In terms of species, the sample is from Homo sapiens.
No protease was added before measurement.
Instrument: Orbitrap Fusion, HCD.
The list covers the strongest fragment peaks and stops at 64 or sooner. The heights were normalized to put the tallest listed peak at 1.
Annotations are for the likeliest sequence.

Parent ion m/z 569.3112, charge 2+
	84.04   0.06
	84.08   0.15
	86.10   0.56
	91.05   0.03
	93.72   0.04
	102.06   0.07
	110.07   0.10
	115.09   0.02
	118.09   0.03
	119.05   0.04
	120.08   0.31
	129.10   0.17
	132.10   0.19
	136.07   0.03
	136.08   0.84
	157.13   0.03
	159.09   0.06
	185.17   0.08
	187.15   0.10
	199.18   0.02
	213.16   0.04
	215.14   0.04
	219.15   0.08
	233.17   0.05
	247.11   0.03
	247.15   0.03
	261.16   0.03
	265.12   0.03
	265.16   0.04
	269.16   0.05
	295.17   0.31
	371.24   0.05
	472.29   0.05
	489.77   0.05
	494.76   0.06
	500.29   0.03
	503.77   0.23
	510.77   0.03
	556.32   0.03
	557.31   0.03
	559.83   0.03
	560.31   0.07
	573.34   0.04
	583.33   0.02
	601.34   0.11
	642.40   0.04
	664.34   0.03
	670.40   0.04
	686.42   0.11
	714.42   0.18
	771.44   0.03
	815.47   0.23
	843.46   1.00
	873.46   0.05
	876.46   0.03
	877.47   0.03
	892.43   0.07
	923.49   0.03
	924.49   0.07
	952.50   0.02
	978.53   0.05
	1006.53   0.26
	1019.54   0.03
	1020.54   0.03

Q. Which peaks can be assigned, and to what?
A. immonium E-H2O 84.04 | immonium L/I 86.10 | immonium E 102.06 | y1 132.10 | immonium Y 136.08 | a2 187.15 | b2 215.14 | y2 295.17 | b3 371.24 | a4 472.29 | b8-H2O^2 494.76 | b4 500.29 | b8^2 503.77 | prec-H2O^2 560.31 | a5 573.34 | b5-H2O 583.33 | b5 601.34 | a6 686.42 | b6 714.42 | a7 815.47 | b7 843.46 | y7 923.49 | a8 978.53 | b8 1006.53

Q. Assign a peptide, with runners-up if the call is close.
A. TLRETLEYL - firm

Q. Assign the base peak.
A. Identity of m/z 843.46: b7 - the first 7 residues (TLRETLE), charge 1+.

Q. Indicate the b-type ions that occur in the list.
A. b2, b3, b4, b5, b6, b7 and b8.

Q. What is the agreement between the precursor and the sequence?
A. The theoretical value, m/z 569.3111, yields a relative error of +0.1 ppm.